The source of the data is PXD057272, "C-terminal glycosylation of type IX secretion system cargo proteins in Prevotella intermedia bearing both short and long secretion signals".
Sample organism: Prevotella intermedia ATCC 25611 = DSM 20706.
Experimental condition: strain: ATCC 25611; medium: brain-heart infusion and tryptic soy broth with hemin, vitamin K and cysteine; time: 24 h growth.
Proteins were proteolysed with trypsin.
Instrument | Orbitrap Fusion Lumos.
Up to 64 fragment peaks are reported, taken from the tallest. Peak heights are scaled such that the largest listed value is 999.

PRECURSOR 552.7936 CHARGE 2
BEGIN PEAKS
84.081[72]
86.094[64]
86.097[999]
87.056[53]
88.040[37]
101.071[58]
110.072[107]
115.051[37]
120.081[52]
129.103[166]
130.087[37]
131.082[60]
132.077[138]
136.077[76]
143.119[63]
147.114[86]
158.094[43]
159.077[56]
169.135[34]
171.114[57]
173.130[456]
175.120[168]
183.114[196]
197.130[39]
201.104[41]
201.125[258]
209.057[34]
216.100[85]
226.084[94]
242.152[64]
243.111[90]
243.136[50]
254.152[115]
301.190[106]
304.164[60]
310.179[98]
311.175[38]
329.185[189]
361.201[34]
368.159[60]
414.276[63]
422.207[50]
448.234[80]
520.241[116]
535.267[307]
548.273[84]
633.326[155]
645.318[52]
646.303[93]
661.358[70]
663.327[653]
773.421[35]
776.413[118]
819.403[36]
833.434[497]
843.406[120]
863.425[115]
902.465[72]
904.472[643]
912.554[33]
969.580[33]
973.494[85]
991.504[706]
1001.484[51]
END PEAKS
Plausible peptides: {"LSAGIQSSWR": "uncertain, 50%", "ISAGIQSSWR": "uncertain, 50%"}
I/L variants: identical fragment masses.
Precursor neutral mass: 1103.573 Da
Explained peaks (best match): 86.097 [imm. L/I], 101.071 [imm. Q], 131.082 [SA-CO internal], 143.119 [GI-CO internal], 158.094 [y1-NH3], 159.077 [SA internal], 171.114 [GI internal], 173.130 [a2], 175.120 [y1], 183.114 [b2-H2O], 201.125 [b2], 216.100 [QS internal], 242.152 [IQ internal], 254.152 [b3-H2O], 301.190 [a4], 311.175 [b4-H2O], 329.185 [b4], 361.201 [y2], 448.234 [y3], 535.267 [y4], 645.318 [y5-H2O], 646.303 [y5-NH3], 663.327 [y5], 776.413 [y6], 833.434 [y7], 904.472 [y8], 973.494 [y9-H2O], 991.504 [y9]